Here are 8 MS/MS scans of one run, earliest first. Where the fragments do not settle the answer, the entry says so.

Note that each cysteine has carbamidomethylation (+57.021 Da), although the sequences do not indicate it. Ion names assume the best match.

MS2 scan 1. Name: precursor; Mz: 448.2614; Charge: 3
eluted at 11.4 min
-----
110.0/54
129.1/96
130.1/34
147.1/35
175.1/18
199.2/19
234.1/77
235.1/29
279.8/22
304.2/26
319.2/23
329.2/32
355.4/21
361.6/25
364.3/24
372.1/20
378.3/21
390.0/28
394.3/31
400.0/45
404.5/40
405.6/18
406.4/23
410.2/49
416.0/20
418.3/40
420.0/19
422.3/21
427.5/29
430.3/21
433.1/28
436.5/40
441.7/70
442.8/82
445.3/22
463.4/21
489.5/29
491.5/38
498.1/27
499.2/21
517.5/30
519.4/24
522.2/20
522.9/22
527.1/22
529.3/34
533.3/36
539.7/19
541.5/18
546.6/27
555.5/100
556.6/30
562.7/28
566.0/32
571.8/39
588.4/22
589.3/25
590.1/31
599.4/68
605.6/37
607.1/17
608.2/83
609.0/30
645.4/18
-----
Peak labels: 147.1 -> y1 +K, 234.1 -> y2 +S, 539.7 -> y9^2+, 608.2 -> y10^2+ +H, 422.3 -> b3 +KHR, 519.4 -> b4 +P, 441.7 -> b7^2+ +KPH, 498.1 -> b8^2+ +L, 555.5 -> b9^2+ +D, 129.1 -> y1-H2O, 394.3 -> a3, 110.0 -> Imm-H
First choice: KHRPKPHLDSK (95%)

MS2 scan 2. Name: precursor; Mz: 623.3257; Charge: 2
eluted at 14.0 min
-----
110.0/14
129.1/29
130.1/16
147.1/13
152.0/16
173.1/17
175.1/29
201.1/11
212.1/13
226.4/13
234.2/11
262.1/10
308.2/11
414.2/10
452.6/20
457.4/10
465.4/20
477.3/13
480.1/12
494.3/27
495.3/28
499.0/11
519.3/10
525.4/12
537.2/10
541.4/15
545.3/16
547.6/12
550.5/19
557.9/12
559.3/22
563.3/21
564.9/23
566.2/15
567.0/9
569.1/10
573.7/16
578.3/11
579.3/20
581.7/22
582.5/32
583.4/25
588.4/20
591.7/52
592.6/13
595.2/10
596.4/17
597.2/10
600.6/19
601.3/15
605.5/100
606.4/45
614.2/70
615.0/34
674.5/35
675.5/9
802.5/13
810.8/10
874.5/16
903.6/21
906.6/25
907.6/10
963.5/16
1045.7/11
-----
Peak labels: 147.1 -> y1 +K, 234.2 -> y2 +S, 477.3 -> y4 +DQ, 874.5 -> y8, 1045.7 -> y10 +NG, 201.1 -> b2 +TV, 129.1 -> y1-H2O, 173.1 -> a2, 457.4 -> a5 or y9-H2O^2+, 614.2 -> parent-H2O^2+
First choice: TVNGLLGNDQSK (50%); alternatively something else (50%)

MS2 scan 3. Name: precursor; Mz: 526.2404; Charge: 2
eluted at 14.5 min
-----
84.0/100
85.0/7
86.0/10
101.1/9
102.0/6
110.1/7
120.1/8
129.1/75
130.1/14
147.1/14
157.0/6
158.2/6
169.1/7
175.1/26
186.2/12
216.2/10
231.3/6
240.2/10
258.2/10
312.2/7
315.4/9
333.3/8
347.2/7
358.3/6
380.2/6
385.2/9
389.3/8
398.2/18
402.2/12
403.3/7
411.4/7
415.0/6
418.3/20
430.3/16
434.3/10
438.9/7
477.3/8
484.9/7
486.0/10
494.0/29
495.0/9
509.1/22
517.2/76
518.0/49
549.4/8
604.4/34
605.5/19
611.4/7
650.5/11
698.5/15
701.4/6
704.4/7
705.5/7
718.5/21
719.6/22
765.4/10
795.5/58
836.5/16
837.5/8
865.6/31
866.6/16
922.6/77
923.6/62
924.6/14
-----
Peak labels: 147.1 -> y1 +K, 434.3 -> y4 +GMV, 549.4 -> y5 +D, 650.5 -> y6 +T, 765.4 -> y7 +D, 836.5 -> y8 +A, 216.2 -> b2 +TN, 402.2 -> b4 +AD, 129.1 -> y1-H2O, 385.2 -> b4-NH3, 517.2 -> parent-H2O^2+, 837.5 -> y8 13C
First choice: TNADTDGMVK (90%)

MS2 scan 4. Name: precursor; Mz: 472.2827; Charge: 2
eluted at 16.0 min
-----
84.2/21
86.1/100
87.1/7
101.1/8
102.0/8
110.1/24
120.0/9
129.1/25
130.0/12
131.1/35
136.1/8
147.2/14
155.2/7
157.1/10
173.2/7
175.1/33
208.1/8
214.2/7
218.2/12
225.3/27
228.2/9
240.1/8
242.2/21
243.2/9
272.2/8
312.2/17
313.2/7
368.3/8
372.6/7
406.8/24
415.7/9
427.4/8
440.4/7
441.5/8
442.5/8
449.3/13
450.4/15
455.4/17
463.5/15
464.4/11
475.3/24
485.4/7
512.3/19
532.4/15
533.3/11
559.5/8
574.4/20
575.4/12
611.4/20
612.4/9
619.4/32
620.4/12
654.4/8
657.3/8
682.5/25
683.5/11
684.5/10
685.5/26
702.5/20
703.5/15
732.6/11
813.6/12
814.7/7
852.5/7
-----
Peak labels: 147.2 -> y1 +K, 218.2 -> y2 +A, 475.3 -> y5 +GTV, 574.4 -> y6 +V, 702.5 -> y7 +Q, 242.2 -> b2 +LQ, 685.5 -> y7-NH3, 225.3 -> b2-NH3, 214.2 -> a2, 463.5 -> parent-H2O^2+
First choice: LQQVGTVAK (95%)

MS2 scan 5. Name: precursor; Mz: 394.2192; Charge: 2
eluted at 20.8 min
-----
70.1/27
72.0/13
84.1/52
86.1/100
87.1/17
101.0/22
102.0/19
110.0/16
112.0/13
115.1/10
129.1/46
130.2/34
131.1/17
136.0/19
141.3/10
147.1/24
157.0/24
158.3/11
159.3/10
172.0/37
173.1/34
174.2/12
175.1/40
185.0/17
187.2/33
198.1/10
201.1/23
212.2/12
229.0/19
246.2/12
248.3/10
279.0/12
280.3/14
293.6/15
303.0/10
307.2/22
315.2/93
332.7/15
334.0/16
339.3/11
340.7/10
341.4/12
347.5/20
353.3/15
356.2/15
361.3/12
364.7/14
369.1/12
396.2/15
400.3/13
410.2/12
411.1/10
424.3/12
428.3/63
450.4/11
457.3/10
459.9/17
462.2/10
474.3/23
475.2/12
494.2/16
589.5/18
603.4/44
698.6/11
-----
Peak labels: 147.1 -> y1 +K, 246.2 -> y2 +V, 474.3 -> y4 +NN, 603.4 -> y5 +E, 185.0 -> b2 +AI, 428.3 -> b4 +EN, 129.1 -> y1-H2O, 410.2 -> b4-H2O, 157.0 -> a2, 72.0 -> Imm-V, 86.1 -> Imm-L/I
First choice: AIENNVK (40%); alternatively ALQQAEK (20%); alternatively AINDAGVK (20%); alternatively something else (20%)
More than one sequence is compatible with the scan.

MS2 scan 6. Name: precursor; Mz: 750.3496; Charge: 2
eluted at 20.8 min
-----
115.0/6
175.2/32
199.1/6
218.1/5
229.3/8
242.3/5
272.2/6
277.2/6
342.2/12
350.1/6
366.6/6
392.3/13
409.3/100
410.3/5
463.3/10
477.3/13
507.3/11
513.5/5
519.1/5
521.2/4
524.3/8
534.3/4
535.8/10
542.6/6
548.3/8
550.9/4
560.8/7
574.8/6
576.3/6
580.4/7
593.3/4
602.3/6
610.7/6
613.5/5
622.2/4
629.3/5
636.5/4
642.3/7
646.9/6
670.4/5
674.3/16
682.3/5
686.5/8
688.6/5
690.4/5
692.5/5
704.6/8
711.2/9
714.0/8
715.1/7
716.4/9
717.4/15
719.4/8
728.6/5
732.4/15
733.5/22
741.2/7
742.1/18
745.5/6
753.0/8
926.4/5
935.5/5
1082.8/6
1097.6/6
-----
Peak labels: 175.2 -> y1 +R, 716.4 -> y6, 670.4 -> y12^2+, 218.1 -> b2 +CG, 519.1 -> b5 +AET, 629.3 -> b6-H2O
First choice: CGAETQHEGLELR (70%); alternatively something else (30%)

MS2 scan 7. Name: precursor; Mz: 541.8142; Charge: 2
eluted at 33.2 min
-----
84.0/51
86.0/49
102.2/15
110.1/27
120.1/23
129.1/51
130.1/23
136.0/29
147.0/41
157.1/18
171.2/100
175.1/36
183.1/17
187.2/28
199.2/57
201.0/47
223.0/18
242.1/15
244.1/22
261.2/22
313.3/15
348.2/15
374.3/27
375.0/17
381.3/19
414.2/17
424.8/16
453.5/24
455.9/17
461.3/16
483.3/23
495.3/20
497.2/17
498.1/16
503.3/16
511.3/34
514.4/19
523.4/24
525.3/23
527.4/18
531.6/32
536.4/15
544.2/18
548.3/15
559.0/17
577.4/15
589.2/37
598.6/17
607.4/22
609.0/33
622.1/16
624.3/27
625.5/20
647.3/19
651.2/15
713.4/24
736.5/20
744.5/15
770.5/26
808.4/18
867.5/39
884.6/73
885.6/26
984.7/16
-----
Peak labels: 147.0 -> y1 +K, 261.2 -> y2 +N, 374.3 -> y3 +L, 713.4 -> y6 +PEI, 770.5 -> y7 +G, 884.6 -> y8 +N, 199.2 -> b2 +VV, 313.3 -> b3 +N, 129.1 -> y1-H2O, 867.5 -> y8-NH3, 171.2 -> a2, 86.0 -> Imm-L/I, 885.6 -> y8 13C
First choice: VVNGPEILNK (90%)

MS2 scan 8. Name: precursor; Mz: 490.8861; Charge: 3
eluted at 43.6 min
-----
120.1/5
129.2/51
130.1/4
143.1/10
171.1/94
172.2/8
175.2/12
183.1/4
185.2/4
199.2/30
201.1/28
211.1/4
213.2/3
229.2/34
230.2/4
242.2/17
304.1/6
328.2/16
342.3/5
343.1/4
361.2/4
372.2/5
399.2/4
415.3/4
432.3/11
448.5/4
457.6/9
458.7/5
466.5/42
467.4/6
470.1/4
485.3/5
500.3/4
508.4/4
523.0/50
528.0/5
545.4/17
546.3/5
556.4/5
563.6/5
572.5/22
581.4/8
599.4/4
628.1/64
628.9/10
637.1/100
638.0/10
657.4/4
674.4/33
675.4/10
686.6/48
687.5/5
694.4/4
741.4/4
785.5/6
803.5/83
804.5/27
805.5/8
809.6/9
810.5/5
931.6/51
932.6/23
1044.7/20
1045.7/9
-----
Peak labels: no ion series assigned
First choice: unassigned

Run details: Protease used: trypsin. The instrument was Orbitrap Eclipse. The fragment scans are low resolution (about ±0.5 m/z).